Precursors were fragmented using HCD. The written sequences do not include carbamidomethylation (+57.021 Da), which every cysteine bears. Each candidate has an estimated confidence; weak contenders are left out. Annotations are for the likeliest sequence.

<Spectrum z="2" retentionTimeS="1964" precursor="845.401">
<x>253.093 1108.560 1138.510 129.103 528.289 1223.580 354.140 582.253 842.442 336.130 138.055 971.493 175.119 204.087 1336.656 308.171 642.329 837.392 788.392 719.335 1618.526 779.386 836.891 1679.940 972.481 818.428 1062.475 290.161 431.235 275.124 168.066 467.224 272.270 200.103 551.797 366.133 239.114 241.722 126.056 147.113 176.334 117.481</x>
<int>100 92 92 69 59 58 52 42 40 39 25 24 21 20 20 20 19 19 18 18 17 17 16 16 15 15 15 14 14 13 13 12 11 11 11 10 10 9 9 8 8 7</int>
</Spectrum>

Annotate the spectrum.
175.119 (y1 +R); 431.235 (y4 +GAQ); 528.289 (y5 +P); 642.329 (y6 +N); 842.442 (y8 +SL); 971.493 (y9 +E); 1108.560 (y10 +H); 1223.580 (y11 +D); 1336.656 (y12 +L); 253.093 (b2 +DH); 354.140 (b3 +T); 467.224 (b4 +L); 582.253 (b5 +D); 779.386 (y14-NH3^2); 336.130 (b3-H2O); 836.891 (precursor-NH3^2); 200.103 (int AQ); 239.114 (int HT); 837.392 (precursor-NH3^2 13C)

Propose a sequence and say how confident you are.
{"DHTLDHESLNPGAQR": "confident, 99%"}